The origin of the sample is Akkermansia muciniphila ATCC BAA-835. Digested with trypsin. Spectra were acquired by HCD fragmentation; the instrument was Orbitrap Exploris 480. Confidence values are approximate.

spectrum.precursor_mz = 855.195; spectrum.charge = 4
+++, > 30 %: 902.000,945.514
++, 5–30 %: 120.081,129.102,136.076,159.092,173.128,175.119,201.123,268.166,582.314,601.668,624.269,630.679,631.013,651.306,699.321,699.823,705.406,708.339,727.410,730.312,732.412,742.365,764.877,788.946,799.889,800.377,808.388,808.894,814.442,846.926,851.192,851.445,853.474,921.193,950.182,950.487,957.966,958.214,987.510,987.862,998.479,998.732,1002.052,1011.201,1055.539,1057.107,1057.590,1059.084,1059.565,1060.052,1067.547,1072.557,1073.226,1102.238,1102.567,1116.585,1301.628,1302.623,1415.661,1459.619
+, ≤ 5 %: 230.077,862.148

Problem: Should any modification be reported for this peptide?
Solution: No, nothing to report.

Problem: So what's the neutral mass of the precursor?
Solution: Computed: 3416.751 Da. Method: (m/z − 1.00728) × 4.

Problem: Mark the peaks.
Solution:
| m/z | ion |
|---|---|
| 175.12 | y1 +R |
| 582.31 | y5 |
| 732.41 | y13^2+ |
| 788.95 | y14^2+ +I |
| 853.47 | y15^2+ +E |
| 902.00 | y16^2+ +P |
| 601.67 | y16^3+ |
| 945.51 | y17^2+ +S |
| 630.68 | y17^3+ |
| 1002.05 | y18^2+ +I |
| 1059.08 | y19^2+ +N |
| 1116.59 | y20^2+ +D |
| 987.51 | y27^3+ |
| 1011.20 | y28^3+ +A |
| 1073.23 | y30^3+ +GE |
| 1102.24 | y31^3+ +S |
| 201.12 | b2 +LS |
| 727.41 | b7 |
| 814.44 | b8 +S |
| 1055.54 | b11 +PGS |
| 1301.63 | b13 +MD |
| 651.31 | b13^2+ |
| 1415.66 | b14 +N |
| 708.34 | b14^2+ |
| 764.88 | b15^2+ +I |
| 808.39 | b16^2+ +S |
| 950.49 | b10-H2O |
| 699.32 | b14-H2O^2+ |
| 699.82 | b14-NH3^2+ |
| 799.89 | b16-NH3^2+ |
| 173.13 | a2 |
| 230.08 | int DN |
| 631.01 | y17^3+ 13C |
| 808.89 | b16^2+ 13C |
| 1102.57 | y31^3+ 13C |
| 1302.62 | b13 13C |

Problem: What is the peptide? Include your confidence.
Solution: LSGEALRSPGSMDNISPEIVARIAEEIAQAHR, secure, 99%